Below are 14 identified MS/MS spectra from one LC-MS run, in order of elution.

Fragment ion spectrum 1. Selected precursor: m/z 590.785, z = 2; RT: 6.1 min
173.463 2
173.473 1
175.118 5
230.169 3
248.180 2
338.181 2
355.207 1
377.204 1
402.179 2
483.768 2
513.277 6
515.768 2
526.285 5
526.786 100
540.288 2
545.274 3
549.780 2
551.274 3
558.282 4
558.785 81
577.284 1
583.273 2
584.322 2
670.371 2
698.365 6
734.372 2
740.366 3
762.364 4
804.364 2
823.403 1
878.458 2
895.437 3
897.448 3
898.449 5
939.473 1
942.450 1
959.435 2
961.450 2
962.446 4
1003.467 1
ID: [TMT6plex]-M[Oxidation]AEANPM[Oxidation]R, 0.90
Fragment matches: 558.785 parent-CH4SO++ | 698.365 b5-CH4SO | 175.118 y1 | 762.364 b5 | 740.366 y7-CH4SO | 230.169 tag ion | 540.288 y5-CH4SO | 804.364 y7 | 402.179 y3-NH3 | 734.372 a5 | 584.322 b4-CH4SO | 377.204 b1 | 577.284 b3 | 942.450 b7-CH4SO | 355.207 y3-CH4SO

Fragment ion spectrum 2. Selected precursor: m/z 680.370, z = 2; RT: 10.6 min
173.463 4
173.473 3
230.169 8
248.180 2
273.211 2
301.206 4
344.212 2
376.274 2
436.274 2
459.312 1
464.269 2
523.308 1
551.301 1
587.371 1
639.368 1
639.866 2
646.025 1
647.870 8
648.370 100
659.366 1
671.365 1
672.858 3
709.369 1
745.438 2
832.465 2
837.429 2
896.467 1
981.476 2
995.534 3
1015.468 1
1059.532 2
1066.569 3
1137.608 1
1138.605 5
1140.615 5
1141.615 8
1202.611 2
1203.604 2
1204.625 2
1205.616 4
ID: [TMT6plex]-AYSGTGAM[Oxidation]K[TMT6plex], 0.90
Fragment matches: 648.370 parent-CH4SO++ | 230.169 tag ion | 301.206 b1 | 995.534 y8-CH4SO | 832.465 y7-CH4SO | 464.269 b2 | 837.429 b7 | 376.274 y1 | 273.211 a1 | 436.274 a2 | 745.438 y6-CH4SO | 1059.532 y8 | 551.301 b3 | 671.365 parent-H2O++ | 459.312 y2-CH4SO | 709.369 b5 | 587.371 y4-CH4SO | 896.467 y7 | 523.308 y2

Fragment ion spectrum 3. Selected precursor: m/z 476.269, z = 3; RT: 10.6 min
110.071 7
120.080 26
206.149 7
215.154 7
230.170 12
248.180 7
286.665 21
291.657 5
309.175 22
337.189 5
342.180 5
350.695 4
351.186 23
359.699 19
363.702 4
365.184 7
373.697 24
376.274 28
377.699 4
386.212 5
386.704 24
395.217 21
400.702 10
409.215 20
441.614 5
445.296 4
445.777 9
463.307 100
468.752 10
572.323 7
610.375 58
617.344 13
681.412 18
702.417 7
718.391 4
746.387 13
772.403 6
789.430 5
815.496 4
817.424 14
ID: [TMT6plex]-LNDGATYSK[TMT6plex], 0.90
Fragment matches: 463.307 y2 | 376.274 y1 | 230.170 tag ion | 572.323 b3 | 445.296 y2-H2O

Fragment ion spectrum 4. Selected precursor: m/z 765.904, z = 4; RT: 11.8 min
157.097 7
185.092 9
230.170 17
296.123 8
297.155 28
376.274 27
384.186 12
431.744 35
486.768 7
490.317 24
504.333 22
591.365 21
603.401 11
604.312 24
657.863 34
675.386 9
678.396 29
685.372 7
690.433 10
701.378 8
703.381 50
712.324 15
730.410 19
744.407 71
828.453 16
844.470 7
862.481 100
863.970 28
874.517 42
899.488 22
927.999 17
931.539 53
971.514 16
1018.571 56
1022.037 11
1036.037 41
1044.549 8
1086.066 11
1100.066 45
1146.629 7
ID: [TMT6plex]-DGTTVPSENK[TMT6plex]PAAAGSEQPSSTNK[TMT6plex], 0.99
Fragment matches: 862.481 y6 | 744.407 b10++ | 703.381 b5 | 1100.066 b18++ | 1036.037 b17++ | 431.744 y6++ | 678.396 y4 | 863.970 b13++ | 376.274 y1 | 490.317 y2 | 604.312 b4 | 899.488 b14++ | 591.365 y3 | 230.170 tag ion | 927.999 b15++ | 971.514 b16++ | 828.453 b12++ | 675.386 a5 | 185.092 internal PS | 685.372 b5-H2O | 157.097 internal PS-CO | 486.768 y7-H2O++ | 844.470 y6-H2O

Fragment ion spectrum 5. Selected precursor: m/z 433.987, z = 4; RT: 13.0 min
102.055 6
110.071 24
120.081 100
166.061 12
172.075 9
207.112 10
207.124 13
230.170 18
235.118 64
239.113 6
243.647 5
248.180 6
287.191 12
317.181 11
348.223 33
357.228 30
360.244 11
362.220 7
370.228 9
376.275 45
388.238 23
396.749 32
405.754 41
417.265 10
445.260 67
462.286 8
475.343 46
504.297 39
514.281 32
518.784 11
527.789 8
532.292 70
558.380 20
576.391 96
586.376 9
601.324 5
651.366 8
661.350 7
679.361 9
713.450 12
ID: [TMT6plex]-GTGSFEDPHTVK[TMT6plex], 0.99
Fragment matches: 120.081 imm(F) | 576.391 y3 | 532.292 b4 | 445.260 b3 | 235.118 internal PH | 475.343 y2 | 376.275 y1 | 405.754 y5++ | 504.297 a4 | 348.223 y4-H2O++ | 396.749 y5-H2O++ | 514.281 b4-H2O | 357.228 y4++ | 110.071 imm(H) | 388.238 b2 | 558.380 y3-H2O | 230.170 tag ion | 207.124 internal PH-CO | 713.450 y4 | 287.191 b1 | 360.244 a2 | 518.784 y7-H2O++ | 417.265 a3 | 370.228 b2-H2O | 679.361 b5 | 651.366 a5 | 527.789 y7++ | 661.350 b5-H2O | 239.113 internal HT | 102.055 imm(E) | 601.324 y8++

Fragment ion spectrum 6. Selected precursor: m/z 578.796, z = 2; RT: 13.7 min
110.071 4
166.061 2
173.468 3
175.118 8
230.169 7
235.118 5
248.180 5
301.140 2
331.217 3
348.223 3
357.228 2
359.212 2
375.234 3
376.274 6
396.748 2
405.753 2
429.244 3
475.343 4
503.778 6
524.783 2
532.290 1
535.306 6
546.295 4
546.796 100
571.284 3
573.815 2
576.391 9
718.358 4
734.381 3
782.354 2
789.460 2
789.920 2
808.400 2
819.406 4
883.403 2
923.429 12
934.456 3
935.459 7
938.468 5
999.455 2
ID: [TMT6plex]-EM[Oxidation]FETVR, 0.90
Fragment matches: 546.796 parent-CH4SO++ | 175.118 y1 | 230.169 tag ion | 819.406 b5-CH4SO | 718.358 b4-CH4SO | 375.234 y3 | 734.381 y6-CH4SO | 331.217 a1 | 359.212 b1 | 357.228 y3-H2O | 883.403 b5 | 782.354 b4

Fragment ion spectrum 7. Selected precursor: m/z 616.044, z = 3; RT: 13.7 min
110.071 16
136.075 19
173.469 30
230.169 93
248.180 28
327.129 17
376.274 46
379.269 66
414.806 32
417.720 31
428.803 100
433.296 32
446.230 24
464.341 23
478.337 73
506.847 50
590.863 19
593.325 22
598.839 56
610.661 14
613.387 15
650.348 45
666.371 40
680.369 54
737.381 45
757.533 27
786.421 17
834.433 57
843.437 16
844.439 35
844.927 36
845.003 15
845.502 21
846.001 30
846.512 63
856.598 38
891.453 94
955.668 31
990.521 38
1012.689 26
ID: [TMT6plex]-K[TMT6plex]VAVVGPSGC[Carbamidomethyl]GK[TMT6plex], 0.99
Fragment matches: 428.803 b4++ | 891.453 y7 | 230.169 tag ion | 478.337 b5++ | 379.269 b3++ | 834.433 y6 | 506.847 b6++ | 376.274 y1 | 737.381 y5 | 650.348 y4 | 856.598 b4 | 990.521 y8 | 433.296 y2 | 417.720 y6++ | 955.668 b5 | 757.533 b3 | 1012.689 b6 | 446.230 y7++ | 593.325 y3

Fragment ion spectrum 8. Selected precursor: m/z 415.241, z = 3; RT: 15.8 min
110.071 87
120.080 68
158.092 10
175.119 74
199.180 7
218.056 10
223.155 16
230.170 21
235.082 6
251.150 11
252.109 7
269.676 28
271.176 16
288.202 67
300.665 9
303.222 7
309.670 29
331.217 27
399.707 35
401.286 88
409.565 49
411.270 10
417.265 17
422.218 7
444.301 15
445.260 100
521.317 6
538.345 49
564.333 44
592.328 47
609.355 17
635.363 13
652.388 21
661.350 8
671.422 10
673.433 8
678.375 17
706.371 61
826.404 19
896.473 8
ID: [TMT6plex]-TNFNHILR, 0.99
Fragment matches: 445.260 b2 | 401.286 y3 | 110.071 imm(H) | 175.119 y1 | 120.080 imm(F) | 288.202 y2 | 706.371 b4 | 538.345 y4 | 409.565 parent-NH3+++ | 592.328 b3 | 564.333 a3 | 269.676 y4++ | 331.217 b1 | 652.388 y5 | 230.170 tag ion | 826.404 b5-NH3 | 678.375 a4 | 417.265 a2 | 223.155 internal HI-CO | 271.176 y2-NH3 | 635.363 y5-NH3 | 251.150 internal HI | 158.092 y1-NH3 | 896.473 y7-NH3 | 252.109 internal NH | 422.218 b5++ | 303.222 a1 | 521.317 y4-NH3

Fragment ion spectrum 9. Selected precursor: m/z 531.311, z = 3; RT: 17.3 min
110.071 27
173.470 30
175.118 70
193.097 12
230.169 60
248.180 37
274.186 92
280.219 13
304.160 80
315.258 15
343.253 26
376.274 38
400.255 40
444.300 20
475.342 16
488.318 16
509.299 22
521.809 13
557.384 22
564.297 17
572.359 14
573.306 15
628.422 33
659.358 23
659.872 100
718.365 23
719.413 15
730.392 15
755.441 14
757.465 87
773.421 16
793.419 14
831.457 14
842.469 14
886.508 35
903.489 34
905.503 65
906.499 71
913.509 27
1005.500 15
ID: [TMT6plex]-K[TMT6plex]PDFIGSDVR, 0.90
Fragment matches: 659.872 b8++ | 274.186 y2 | 175.118 y1 | 230.169 tag ion | 400.255 b3++ | 1005.500 y9 | 793.419 y7

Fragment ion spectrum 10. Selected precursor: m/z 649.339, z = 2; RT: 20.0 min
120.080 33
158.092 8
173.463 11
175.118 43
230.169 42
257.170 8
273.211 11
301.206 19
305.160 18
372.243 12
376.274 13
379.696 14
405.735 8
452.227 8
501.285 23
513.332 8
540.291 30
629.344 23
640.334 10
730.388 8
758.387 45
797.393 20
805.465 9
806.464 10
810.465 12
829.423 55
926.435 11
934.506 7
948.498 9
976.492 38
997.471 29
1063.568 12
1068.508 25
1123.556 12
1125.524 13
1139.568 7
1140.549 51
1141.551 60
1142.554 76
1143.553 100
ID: [TMT6plex]-AAEQEAFFR, 0.99
Fragment matches: 829.423 b6 | 758.387 b5 | 175.118 y1 | 230.169 tag ion | 976.492 b7 | 120.080 imm(F) | 540.291 y4 | 997.471 y8 | 501.285 b3 | 629.344 b4 | 797.393 y6 | 301.206 b1 | 305.160 y2-NH3 | 1123.556 b8 | 372.243 b2 | 926.435 y7 | 273.211 a1 | 640.334 parent-H2O++ | 948.498 a7 | 730.388 a5 | 452.227 y3-NH3 | 158.092 y1-NH3

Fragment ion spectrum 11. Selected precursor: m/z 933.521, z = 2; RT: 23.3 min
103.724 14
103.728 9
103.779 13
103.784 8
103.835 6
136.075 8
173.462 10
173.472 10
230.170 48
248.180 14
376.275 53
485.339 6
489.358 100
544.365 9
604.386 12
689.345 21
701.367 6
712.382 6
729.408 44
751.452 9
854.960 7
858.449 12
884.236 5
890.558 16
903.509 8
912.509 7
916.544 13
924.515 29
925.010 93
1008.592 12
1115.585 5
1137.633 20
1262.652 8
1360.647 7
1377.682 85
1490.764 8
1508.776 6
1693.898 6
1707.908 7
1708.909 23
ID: [TMT6plex]-VREDESGIFDIK[TMT6plex], 0.99
Fragment matches: 489.358 y2 | 925.010 parent-NH3++ | 1377.682 b10 | 376.275 y1 | 230.170 tag ion | 729.408 b4 | 924.515 parent-H2O++ | 689.345 b10++ | 1137.633 y8 | 1008.592 y7 | 858.449 b5 | 604.386 y3 | 751.452 y4 | 1490.764 b11 | 1262.652 b9 | 1360.647 b10-NH3 | 712.382 b4-NH3 | 485.339 b2 | 1115.585 b8

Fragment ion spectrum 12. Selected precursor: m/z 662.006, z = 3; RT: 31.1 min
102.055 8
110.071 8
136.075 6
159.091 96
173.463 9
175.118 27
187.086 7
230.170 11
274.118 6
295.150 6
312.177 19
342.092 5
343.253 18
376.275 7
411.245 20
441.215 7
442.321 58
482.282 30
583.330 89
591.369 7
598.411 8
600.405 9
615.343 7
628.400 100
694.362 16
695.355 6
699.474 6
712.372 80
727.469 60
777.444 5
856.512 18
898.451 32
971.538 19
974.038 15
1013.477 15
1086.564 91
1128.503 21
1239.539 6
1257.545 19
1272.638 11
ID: [TMT6plex]-LVWVEDDWETAVHR, 0.99
Fragment matches: 628.400 b3 | 159.091 imm(W) | 1086.564 b7 | 583.330 y5 | 712.372 y6 | 727.469 b4 | 442.321 b2 | 898.451 y7 | 482.282 y4 | 175.118 y1 | 1128.503 y9 | 411.245 y3 | 971.538 b6 | 312.177 y2 | 1257.545 y10 | 856.512 b5 | 343.253 b1 | 694.362 y6-H2O | 1013.477 y8 | 1272.638 b8 | 230.170 tag ion | 600.405 a3 | 102.055 imm(E) | 110.071 imm(H) | 441.215 y7-NH3++ | 295.150 y2-NH3 | 699.474 a4 | 1239.539 y10-H2O

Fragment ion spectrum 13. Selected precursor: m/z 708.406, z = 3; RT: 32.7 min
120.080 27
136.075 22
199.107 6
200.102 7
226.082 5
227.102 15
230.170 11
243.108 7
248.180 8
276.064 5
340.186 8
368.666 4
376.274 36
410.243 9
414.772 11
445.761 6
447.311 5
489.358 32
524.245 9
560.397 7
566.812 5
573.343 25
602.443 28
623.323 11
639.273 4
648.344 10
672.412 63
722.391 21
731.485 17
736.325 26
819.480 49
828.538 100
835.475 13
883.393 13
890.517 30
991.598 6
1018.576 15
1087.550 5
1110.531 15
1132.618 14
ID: [TMT6plex]-TIEVFAQNYPELLK[TMT6plex], 0.99
Fragment matches: 828.538 y5 | 672.412 b4 | 819.480 b5 | 376.274 y1 | 489.358 y2 | 890.517 b6 | 602.443 y3 | 120.080 imm(F) | 573.343 b3 | 136.075 imm(Y) | 731.485 y4 | 227.102 internal PE | 1018.576 b7 | 1132.618 b8 | 414.772 y5++ | 230.170 tag ion | 340.186 internal PEL | 200.102 internal AQ | 243.108 internal QN | 991.598 y6 | 199.107 internal PE-CO

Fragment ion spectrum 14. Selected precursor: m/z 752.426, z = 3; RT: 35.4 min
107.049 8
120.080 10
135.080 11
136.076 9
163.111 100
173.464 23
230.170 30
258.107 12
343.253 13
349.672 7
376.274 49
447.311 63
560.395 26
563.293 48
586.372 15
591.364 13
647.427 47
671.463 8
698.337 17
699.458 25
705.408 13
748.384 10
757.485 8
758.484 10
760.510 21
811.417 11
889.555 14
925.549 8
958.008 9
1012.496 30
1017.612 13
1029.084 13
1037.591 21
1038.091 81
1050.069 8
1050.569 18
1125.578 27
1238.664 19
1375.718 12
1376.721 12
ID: [TMT6plex]-GTYM[Oxidation]LSNLLQELSLAK[TMT6plex], 0.99
Fragment matches: 447.311 y2 | 376.274 y1 | 647.427 y4 | 1012.496 b7 | 230.170 tag ion | 1125.578 b8 | 560.395 y3 | 760.510 y5 | 1238.664 b9 | 698.337 b4 | 889.555 y6 | 1017.612 y7 | 811.417 b5 | 136.076 imm(Y)

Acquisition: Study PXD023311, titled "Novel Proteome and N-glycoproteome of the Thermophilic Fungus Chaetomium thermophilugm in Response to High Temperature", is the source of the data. The sample was prepared from Thermochaetoides thermophila. The sample: strain: CGMCC 3.17990; material: mycelium; medium: CCM medium; time: 3 days growth; temperature: 30, 50 and 55 °C mixed in one TMT set; fraction: 11. Digestion: trypsin. The peptide ions were fragmented by HCD; the mass spectrometer was Q Exactive Plus.